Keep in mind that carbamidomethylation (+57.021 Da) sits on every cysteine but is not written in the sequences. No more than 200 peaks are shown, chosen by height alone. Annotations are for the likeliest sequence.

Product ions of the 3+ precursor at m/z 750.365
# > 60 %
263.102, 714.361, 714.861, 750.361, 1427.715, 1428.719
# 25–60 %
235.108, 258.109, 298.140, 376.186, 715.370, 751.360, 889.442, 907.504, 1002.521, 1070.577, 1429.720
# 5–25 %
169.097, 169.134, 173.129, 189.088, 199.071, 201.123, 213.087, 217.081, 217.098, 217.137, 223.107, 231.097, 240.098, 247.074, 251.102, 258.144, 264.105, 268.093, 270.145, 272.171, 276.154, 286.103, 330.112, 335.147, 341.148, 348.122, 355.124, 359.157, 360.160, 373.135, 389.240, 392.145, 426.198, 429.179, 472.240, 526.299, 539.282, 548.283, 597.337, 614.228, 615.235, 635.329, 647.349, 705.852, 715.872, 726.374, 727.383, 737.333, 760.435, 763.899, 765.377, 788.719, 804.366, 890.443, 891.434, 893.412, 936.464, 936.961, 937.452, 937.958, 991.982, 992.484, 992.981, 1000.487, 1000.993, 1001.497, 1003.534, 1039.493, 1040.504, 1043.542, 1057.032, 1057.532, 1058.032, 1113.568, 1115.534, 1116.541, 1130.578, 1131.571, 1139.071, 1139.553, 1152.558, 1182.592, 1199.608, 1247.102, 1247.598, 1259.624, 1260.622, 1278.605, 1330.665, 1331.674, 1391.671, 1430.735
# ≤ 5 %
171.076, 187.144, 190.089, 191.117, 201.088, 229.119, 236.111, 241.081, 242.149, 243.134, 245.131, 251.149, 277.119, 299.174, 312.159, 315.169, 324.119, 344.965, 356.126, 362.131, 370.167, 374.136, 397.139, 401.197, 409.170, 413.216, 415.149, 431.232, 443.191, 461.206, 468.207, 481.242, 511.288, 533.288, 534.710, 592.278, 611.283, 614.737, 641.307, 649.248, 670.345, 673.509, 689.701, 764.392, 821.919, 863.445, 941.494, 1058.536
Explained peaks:
- p(3+), 750.361
- y12(2+), 714.361
- y12, 1427.715
- b2, 263.102
- y12(2+) iso1, 714.861
- y12 iso1, 1428.719
- a2, 235.108
- y7, 889.442
- int PAE, 298.140
- y12 iso2, 1429.720
- b3, 376.186
- y8, 1002.521
- int PAEQ, 426.198
- y6, 726.374
- int MDT, 348.122
- y4, 526.299
- int MDT-H2O, 330.112
- y9, 1130.578
- y10, 1259.624
- y7 iso1, 890.443
- y5, 597.337
- y11 iso1, 1331.674
- int DLM, 360.160
- y11, 1330.665
- y9-NH3, 1113.568
- b2 iso1, 264.105
- y13(2+), 763.899
- y12-NH3(2+), 705.852
- y2-H2O, 258.144
- b7-H2O, 804.366
- int PAEQL, 539.282
- y3, 389.240
- y10 iso1, 1260.622
- y12 iso3, 1430.735
- y6 iso1, 727.383
- y2, 276.154
- a2 iso1, 236.111
- int LMDT, 461.206
- y5(2+), 299.174
Peptide candidates:
- FDLMDTVPAEQLYEAHLEK [near certain]
Modifications: none; Molecular formula: C101H153N23O33S; Calculated mass: 2248.0722 Da; From protein: Rho GTPase-activating protein 35 (ARHGAP35, Q9NRY4); Protein positions: 404-422; Species: Homo sapiens; Order not fixed by the main ion series: F1-D2, M4-T6, E18-K19

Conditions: The sample under study is from Homo sapiens. Recorded for this sample: run type: fraction series; strain: Hep3B; material: cells; health: hepatocellular carcinoma; method: Q Exactive, data-dependent LC-MS/MS; fraction: fraction 5. Precursor fragmentation: HCD.